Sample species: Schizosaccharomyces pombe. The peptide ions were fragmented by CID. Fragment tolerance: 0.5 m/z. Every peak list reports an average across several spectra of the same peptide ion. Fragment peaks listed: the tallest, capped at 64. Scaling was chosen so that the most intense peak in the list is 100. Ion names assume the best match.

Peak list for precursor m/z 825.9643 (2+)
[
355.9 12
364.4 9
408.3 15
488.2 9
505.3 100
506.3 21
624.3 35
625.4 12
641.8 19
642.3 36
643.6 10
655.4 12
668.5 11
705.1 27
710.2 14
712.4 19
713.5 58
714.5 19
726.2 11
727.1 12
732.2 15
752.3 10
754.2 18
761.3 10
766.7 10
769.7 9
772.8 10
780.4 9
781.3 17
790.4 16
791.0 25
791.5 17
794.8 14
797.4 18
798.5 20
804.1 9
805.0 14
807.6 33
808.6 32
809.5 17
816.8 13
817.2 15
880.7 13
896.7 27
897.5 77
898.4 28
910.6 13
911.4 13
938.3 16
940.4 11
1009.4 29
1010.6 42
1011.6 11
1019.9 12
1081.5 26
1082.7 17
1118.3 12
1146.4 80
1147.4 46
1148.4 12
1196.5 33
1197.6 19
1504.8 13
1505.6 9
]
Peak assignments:
  408.3 y3 +FNK
  505.3 y4 +P
  642.3 y5 +H
  713.5 y6 +A
  897.5 y8 +AL
  1010.6 y9 +I
  1081.5 y10 +A
  1196.5 y11 +D
  705.1 y13 2+ +LV
  769.7 y14 2+ +E
  1009.4 b10
  1146.4 b11 +H
  1504.8 b14 +PFN
  488.2 y4-NH3
  624.3 y5-H2O
  817.2 p-H2O 2+
  506.3 y4 isotope
  625.4 y5-H2O isotope
  714.5 y6 isotope
  898.4 y8 isotope
  1011.6 y9 isotope
  1082.7 y10 isotope
  1147.4 b11 isotope
  1197.6 y11 isotope
Peptide candidates:
  LELVDAIALAHPFNK: high, 99%
Bonds covered: 11 of 14; Taxon: Schizosaccharomyces pombe; Residues the ladder does not order: L3-V4, A8-L9, F13-N14